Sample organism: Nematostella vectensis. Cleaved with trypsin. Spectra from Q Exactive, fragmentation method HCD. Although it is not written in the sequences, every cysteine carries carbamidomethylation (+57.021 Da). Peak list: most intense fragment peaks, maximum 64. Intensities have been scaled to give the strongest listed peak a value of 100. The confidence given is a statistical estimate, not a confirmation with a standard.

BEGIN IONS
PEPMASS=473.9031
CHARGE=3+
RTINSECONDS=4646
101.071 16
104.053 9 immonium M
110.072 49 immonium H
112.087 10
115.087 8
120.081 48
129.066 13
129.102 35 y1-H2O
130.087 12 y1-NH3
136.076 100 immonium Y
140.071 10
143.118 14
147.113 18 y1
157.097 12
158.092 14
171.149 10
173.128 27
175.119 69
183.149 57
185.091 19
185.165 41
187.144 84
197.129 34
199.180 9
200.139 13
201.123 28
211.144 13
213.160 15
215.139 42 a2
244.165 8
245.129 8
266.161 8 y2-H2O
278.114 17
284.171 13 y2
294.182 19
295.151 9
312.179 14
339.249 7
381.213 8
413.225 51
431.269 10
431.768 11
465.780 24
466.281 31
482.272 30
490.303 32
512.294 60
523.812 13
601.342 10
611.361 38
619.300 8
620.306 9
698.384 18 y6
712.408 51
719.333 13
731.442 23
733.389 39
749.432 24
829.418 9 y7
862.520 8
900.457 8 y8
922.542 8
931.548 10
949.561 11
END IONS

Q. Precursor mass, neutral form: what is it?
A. 1418.687 Da [(m/z − 1.00728) × 3].

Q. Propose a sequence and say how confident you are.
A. EIYNAMSDVLHK [near certain, 99%]
Likely also present: QTLRPIGISPITVVTHR (4+, m/z 472.78): y1 175.119, y2 312.179, y3 413.225, y4 512.294, y5 611.361, y6 712.408, y8 922.542